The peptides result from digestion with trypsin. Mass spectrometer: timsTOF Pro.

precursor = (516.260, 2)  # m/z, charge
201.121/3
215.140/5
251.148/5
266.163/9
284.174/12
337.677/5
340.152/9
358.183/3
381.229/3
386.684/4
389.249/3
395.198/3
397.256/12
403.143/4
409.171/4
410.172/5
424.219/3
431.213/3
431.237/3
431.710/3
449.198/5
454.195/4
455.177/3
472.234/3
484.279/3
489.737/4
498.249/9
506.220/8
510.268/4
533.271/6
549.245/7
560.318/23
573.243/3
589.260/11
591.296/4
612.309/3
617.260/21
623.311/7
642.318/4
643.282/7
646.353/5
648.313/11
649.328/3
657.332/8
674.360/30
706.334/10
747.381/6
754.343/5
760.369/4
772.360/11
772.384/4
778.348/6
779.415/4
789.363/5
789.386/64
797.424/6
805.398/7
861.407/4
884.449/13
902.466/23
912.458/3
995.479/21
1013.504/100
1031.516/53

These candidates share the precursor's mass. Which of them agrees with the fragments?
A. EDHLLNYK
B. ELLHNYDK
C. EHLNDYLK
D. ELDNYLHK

ELDNYLHK, option D.

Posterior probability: 0.99
Peak labels: [(284.174, "y2"), (397.256, "y3"), (560.318, "y4"), (674.360, "y5"), (789.386, "y6"), (395.198, "y6^2+"), (902.466, "y7"), (266.163, "y2-H2O"), (657.332, "y5-NH3"), (772.360, "y6-NH3"), (386.684, "y6-NH3^2+"), (340.152, "b3-H2O"), (454.195, "b4-H2O"), (455.177, "b4-NH3"), (617.260, "b5-H2O"), (215.140, "a2"), (1031.516, "prec"), (506.220, "int LDNY")]